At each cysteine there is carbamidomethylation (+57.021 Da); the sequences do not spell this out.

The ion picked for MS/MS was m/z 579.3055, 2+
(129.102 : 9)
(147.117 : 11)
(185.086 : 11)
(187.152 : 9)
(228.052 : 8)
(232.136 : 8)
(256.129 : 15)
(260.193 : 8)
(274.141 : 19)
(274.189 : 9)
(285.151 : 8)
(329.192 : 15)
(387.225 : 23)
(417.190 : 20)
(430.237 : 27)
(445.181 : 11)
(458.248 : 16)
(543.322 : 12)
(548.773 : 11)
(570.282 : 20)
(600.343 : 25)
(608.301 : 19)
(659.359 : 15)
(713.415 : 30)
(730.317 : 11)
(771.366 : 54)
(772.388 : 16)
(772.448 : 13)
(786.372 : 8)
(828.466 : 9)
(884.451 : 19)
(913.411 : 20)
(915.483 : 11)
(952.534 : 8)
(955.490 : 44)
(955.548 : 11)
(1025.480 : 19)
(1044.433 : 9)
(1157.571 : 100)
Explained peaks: {"713.415": "y7", "430.237": "y4", "600.343": "y6", "417.190": "a4", "329.192": "y3", "445.181": "b4", "232.136": "y2"}
Best hit: GCNLLVATPGR, 0.45 or GCNILVATPGR, 0.45
Neutral mass: 1156.596 Da

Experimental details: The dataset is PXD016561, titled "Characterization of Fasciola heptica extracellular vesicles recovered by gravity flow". The material is from Fasciola hepatica. Sample conditions: material: extracellular vesicles from excretory-secretory products; time: adult stage, 5 h culture; extract: gravity flow dialysis isolation. Cleaved with trypsin.